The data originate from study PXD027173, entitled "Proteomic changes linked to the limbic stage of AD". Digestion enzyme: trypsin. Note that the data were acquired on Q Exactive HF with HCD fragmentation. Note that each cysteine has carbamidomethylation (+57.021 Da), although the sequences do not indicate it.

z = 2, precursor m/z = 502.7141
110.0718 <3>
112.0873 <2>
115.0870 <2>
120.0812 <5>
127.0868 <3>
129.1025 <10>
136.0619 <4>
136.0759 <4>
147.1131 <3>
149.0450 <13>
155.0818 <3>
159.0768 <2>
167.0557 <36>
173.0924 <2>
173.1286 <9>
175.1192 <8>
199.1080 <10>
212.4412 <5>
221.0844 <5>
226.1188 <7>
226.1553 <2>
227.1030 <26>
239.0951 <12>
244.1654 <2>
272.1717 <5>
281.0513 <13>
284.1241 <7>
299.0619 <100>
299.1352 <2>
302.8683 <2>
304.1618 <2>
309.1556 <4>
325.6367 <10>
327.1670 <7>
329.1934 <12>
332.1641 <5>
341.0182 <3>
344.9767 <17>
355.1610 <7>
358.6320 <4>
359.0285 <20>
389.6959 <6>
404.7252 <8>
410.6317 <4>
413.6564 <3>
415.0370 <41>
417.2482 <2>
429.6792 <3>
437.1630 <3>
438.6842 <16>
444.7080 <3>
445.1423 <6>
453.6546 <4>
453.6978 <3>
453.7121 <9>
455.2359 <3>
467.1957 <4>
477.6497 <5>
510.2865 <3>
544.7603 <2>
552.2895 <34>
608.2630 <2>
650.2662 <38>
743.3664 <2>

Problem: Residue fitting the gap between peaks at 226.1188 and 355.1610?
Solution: The spacing comes out at 129.0422. That corresponds to glutamate (E), residue mass 129.0426.

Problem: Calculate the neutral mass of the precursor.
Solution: The value is 1003.414 Da, the product of (m/z − 1.00728) and 2.

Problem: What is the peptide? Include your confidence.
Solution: AGPEPGS[Phospho]PGR 99%

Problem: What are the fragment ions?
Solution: y1 175.1192; y3 329.1934; y6 650.2662; y6++ 325.6367; y8++ 438.6842; y9++ 467.1957; b3 226.1188; b4 355.1610; y5-H3PO4 455.2359; y6-H3PO4 552.2895; y8-H3PO4++ 389.6959; y8-H2O++ 429.6792; a4 327.1670; int GPE 284.1241; immonium R-NH3 112.0873